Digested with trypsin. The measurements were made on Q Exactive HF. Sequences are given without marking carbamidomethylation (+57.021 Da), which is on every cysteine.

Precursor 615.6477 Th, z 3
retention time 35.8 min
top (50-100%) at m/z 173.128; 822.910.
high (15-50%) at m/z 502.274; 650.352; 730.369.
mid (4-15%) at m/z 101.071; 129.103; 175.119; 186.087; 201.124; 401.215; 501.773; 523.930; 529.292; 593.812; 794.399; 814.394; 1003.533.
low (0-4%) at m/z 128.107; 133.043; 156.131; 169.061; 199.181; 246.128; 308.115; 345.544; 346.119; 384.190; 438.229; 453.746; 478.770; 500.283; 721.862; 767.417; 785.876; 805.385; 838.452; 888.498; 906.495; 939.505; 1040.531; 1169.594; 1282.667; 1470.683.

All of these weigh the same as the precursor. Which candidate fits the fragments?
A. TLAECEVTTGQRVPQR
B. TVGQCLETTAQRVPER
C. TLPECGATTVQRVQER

B, i.e. TVGQCLETTAQRVPER. A count of matched b and y ions gives 1 for A, 11 for B and 1 for C.

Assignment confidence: 0.99
Ion assignments: 822.910 y(14)^2 | 173.128 a(2) | 730.369 y(12)^2 | 650.352 y(11)^2 | 593.812 y(10)^2 | 201.124 b(2) | 175.119 y(1) | 529.292 y(9)^2 | 794.399 y(13)^2 | 401.215 y(3) | 101.071 imm Q | 814.394 y(14)-NH3^2 | 186.087 internal GQ | 133.043 imm C(cam) | 346.119 internal GQC | 384.190 y(3)-NH3 | 500.283 y(4) | 838.452 y(7)-NH3 | 721.862 y(12)-NH3^2 | 767.417 y(6)-NH3 | 1169.594 y(10)-NH3 | 939.505 y(8)-NH3 | 1282.667 y(11)-NH3 | 478.770 y(8)^2